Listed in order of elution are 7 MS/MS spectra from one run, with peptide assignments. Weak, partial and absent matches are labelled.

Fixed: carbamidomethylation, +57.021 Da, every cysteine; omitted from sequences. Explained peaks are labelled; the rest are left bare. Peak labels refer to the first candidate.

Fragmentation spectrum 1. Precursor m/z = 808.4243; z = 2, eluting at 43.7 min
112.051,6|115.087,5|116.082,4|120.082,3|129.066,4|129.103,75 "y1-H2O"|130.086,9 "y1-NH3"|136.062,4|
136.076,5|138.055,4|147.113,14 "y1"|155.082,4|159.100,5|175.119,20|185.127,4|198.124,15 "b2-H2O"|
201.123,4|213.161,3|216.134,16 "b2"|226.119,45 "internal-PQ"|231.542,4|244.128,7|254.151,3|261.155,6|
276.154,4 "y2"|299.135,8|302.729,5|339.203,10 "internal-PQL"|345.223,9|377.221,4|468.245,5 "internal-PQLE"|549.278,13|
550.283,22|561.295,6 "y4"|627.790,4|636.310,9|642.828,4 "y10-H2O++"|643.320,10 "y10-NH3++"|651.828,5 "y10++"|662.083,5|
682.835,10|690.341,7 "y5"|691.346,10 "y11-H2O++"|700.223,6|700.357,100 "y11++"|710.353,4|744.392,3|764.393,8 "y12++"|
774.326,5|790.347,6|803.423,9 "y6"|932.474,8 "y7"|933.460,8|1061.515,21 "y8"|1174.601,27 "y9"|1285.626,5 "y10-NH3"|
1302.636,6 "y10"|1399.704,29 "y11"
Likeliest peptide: SKPQLEEIEREEK as its M+1 isotope - high
Modifications: none
Theoretical neutral mass: 1613.8261 Da
Backbone bonds with an ion: 11 of 12

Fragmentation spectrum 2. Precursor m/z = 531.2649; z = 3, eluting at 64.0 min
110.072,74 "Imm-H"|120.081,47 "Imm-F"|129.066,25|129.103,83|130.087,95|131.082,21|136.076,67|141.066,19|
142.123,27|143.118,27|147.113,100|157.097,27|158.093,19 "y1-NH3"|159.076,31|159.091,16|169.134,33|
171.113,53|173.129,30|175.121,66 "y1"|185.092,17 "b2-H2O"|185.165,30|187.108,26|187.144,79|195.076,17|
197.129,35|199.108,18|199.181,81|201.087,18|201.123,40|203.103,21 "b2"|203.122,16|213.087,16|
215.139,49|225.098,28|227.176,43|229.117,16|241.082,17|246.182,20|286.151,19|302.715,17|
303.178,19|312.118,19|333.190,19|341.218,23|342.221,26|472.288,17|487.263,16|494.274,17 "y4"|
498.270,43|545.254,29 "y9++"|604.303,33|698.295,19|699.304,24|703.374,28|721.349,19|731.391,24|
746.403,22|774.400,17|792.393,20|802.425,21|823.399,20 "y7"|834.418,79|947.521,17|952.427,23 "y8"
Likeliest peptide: TTIVSHEEAEATFR as its M+1 isotope - medium

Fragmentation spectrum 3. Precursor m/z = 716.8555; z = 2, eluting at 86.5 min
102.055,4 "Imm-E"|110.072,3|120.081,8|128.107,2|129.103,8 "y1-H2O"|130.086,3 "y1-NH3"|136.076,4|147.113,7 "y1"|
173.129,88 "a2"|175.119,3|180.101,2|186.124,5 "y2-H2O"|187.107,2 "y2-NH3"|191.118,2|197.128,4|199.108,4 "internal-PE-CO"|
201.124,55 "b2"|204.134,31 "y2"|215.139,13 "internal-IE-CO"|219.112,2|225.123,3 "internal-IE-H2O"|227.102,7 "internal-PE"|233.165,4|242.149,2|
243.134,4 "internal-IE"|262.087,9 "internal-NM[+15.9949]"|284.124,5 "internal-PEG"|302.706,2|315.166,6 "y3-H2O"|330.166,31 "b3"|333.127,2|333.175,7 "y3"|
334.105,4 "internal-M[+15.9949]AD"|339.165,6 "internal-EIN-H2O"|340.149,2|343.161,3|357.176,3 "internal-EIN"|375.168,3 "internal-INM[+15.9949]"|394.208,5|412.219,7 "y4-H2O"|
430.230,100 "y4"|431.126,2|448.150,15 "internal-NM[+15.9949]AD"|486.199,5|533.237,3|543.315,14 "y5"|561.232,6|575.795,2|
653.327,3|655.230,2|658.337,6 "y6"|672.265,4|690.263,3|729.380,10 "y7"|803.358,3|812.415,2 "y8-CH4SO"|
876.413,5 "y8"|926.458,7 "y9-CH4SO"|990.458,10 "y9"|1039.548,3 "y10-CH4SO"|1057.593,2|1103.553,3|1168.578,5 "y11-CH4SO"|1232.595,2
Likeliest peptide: SIEINM[+15.9949]ADIPEGK - high
Modifications: oxidation on M6
Theoretical neutral mass: 1431.6915 Da
Backbone bonds with an ion: 11 of 12

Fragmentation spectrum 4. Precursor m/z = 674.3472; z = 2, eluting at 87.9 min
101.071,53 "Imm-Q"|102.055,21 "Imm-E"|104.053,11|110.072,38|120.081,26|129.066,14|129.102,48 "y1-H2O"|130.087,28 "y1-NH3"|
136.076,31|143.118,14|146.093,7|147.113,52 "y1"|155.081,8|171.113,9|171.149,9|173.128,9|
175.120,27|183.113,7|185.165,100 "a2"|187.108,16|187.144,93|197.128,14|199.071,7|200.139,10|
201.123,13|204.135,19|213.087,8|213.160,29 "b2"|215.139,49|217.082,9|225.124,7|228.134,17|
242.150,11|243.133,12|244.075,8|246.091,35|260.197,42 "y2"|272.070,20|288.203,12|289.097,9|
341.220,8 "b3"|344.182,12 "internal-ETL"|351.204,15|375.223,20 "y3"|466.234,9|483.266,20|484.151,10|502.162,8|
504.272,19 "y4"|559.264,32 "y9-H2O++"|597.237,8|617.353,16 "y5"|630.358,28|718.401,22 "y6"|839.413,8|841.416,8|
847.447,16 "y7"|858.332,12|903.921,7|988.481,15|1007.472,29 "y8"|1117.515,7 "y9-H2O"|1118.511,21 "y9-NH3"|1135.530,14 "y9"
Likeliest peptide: LVQCETLEDLK - high
Modifications: only the fixed ones
Theoretical neutral mass: 1346.6752 Da
Backbone bonds with an ion: 9 of 10

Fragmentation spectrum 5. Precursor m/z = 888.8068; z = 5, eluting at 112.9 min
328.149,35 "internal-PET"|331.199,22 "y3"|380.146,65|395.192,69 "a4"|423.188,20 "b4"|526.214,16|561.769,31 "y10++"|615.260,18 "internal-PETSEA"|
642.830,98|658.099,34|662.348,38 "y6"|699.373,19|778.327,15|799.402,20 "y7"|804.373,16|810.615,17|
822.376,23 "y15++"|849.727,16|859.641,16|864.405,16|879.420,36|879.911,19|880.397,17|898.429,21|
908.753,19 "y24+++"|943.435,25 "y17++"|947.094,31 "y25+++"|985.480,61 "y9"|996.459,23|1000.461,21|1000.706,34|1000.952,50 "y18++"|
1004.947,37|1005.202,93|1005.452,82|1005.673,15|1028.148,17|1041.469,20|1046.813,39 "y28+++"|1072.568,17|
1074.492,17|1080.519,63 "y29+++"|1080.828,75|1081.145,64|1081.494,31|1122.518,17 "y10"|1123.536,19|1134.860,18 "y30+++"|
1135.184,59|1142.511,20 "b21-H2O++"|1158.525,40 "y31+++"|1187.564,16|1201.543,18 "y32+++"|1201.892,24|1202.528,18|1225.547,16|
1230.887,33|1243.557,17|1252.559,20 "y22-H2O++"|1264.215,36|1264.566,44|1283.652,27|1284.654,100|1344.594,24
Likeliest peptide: TTGYPETSEAYTGELDTTDRIHDLEGTSFEHGEHPAYSPK as its M+1 isotope - fairly high
Modifications: none
Theoretical neutral mass: 4437.9786 Da
Backbone bonds with an ion: 16 of 39

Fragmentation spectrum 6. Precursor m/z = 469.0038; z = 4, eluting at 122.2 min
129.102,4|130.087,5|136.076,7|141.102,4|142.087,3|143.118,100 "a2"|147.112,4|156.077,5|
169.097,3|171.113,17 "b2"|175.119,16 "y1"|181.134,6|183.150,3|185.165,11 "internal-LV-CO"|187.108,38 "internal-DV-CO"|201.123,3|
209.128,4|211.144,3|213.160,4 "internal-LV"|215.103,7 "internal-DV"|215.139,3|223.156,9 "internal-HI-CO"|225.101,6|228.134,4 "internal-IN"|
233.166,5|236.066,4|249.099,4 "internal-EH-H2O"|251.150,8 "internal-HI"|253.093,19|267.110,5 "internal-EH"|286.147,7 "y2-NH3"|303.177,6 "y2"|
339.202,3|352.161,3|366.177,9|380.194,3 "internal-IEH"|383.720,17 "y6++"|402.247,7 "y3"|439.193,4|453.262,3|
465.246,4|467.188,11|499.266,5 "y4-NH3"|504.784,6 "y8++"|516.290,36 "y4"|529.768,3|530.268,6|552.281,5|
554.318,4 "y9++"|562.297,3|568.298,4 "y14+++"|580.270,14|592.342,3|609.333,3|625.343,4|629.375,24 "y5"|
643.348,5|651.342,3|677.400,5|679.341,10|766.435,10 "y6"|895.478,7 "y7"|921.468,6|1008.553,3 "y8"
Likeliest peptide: GLDVDH[+15.9949]LVIEHINVQR - medium

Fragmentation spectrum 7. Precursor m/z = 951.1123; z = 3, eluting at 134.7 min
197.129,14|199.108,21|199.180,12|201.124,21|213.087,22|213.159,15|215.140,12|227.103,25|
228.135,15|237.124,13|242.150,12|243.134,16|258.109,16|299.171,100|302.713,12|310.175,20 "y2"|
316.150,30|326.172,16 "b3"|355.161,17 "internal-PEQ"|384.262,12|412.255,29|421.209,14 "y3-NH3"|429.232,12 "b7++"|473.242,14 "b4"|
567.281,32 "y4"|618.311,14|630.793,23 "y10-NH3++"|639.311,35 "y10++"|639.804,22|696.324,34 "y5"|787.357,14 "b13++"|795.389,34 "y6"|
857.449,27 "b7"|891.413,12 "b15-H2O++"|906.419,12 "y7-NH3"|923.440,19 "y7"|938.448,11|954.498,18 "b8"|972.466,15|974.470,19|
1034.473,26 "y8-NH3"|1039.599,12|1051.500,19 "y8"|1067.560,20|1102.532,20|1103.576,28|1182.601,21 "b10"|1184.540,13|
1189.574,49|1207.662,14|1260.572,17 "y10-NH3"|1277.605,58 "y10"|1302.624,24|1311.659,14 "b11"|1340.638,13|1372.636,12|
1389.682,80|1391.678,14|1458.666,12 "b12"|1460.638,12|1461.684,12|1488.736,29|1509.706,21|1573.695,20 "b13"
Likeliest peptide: LPDFIRDPIDEM[+15.9949]DPEQQVEEQYK as its M+1 isotope - high
Modifications: oxidation on M12
Theoretical neutral mass: 2849.3066 Da
Backbone bonds with an ion: 14 of 22

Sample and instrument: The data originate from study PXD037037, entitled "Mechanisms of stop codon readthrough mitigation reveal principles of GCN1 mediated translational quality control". Organisms in this study: Caenorhabditis elegans and Homo sapiens. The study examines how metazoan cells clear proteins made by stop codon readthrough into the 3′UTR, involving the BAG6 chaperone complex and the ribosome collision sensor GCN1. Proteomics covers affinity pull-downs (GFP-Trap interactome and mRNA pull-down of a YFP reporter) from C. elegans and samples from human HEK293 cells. Peptides were produced with trypsin as the protease. The peptide ions were fragmented by HCD; the mass spectrometer was Q Exactive HF.